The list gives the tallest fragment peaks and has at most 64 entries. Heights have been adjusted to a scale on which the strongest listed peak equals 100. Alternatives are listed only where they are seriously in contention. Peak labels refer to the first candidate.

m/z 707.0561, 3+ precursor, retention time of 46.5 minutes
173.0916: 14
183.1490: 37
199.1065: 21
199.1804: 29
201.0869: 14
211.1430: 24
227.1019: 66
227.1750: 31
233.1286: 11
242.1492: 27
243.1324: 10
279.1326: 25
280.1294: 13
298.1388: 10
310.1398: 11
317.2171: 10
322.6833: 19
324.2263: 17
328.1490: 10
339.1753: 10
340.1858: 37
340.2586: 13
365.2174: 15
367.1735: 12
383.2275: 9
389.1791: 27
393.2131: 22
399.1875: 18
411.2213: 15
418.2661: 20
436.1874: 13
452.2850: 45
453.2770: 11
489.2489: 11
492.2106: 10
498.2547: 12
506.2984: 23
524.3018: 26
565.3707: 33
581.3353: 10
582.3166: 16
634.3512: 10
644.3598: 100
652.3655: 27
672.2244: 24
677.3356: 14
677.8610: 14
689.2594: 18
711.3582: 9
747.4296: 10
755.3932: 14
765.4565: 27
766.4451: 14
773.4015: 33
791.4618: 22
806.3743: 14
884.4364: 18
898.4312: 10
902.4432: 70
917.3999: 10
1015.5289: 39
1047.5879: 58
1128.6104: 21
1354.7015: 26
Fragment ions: 173.09: a2+, 183.15: int PI-CO, 199.11: int PE-CO, 199.18: int II-CO, 201.09: b2+, 211.14: int PI, 227.10: int PE, 227.18: int II, 242.15: int IQ, 243.13: int EL, 280.13: b3-H2O+, 298.14: b3+, 310.14: int PET-H2O, 317.22: y3+, 322.68: y6++, 324.23: int PII, 328.15: int PET, 340.19: int IPE, 383.23: a4+, 393.21: b4-H2O+, 399.19: int PETA, 411.22: b4+, 418.27: y4+, 452.29: int PIIQ, 498.25: int PETAV, 506.30: b5-H2O+, 524.30: b5+, 565.37: int PIIQI, 634.35: b6-H2O+, 644.36: y6+, 652.37: b6+, 677.86: y12++, 711.36: int PELLEE, 747.43: b7-H2O+, 755.39: y7-H2O+, 765.46: b7+, 773.40: y7+, 884.44: y8-H2O+, 902.44: y8+, 1015.53: y9+, 1128.61: y10+, 1354.70: y12+
Putative peptide: EAPIIQIPELLEEPETAVK [99%]
Elemental formula: C96H159N21O32 | Monoisotopic mass: 2118.1460 Da | Precursor mass error: +0.2 ppm | Intensity explained: 74% | From protein: SIGLEC family-like protein 1 (LOC101683322, A0A8U0N4N2) | Residues: 159-177 | Order not fixed by the main ion series: E1-A2, P8-E9, P14-E15, A17-K19

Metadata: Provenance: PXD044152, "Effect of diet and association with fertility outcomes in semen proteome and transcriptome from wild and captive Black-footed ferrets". In terms of species, the sample is from Mustela nigripes. Sample details: material: semen (pooled by diet group); method: C18 nanoLC 60 min, Orbitrap Exploris 480, data-dependent acquisition. Peptides were generated by digestion with trypsin.